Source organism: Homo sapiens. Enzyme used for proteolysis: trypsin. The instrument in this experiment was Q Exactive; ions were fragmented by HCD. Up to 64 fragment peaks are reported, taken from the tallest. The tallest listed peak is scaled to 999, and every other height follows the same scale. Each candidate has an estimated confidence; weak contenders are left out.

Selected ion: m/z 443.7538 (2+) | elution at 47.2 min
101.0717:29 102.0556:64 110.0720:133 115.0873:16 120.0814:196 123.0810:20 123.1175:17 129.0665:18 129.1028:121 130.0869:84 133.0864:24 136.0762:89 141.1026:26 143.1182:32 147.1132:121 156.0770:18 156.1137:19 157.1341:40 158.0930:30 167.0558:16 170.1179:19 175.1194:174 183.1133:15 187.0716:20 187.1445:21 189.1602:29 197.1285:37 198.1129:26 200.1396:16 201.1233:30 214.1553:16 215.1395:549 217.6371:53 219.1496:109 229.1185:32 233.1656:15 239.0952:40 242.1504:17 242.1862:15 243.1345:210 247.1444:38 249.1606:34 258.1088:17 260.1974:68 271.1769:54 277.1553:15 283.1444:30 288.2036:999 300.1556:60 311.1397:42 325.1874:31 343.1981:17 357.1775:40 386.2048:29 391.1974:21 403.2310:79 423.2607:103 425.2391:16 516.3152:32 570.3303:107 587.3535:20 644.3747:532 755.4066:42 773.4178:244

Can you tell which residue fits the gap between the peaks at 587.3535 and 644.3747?
That is a gap of 57.0212, so it matches glycine (G) (residue mass 57.0215).

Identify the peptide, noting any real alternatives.
IEGAIDIR [confident, 99%]

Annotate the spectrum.
101.0717 -> int GA-CO, 102.0556 -> immonium E, 129.0665 -> int GA, 158.0930 -> y1-NH3, 175.1194 -> y1, 187.0716 -> int EG, 201.1233 -> int ID-CO, 215.1395 -> a2, 229.1185 -> int ID, 242.1504 -> int GAI, 243.1345 -> b2, 258.1088 -> int EGA, 271.1769 -> y2-NH3, 288.2036 -> y2, 300.1556 -> b3, 357.1775 -> int GAID, 386.2048 -> y3-NH3, 403.2310 -> y3, 516.3152 -> y4, 570.3303 -> y5-NH3, 587.3535 -> y5, 644.3747 -> y6, 755.4066 -> y7-H2O, 773.4178 -> y7

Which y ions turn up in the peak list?
y1, y2, y3, y4, y5, y6 and y7.

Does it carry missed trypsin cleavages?
No.

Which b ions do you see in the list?
b2 and b3.

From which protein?
1-phosphatidylinositol 4,5-bisphosphate phosphodiesterase gamma-1 (PLCG1, P19174), residues 69 to 76.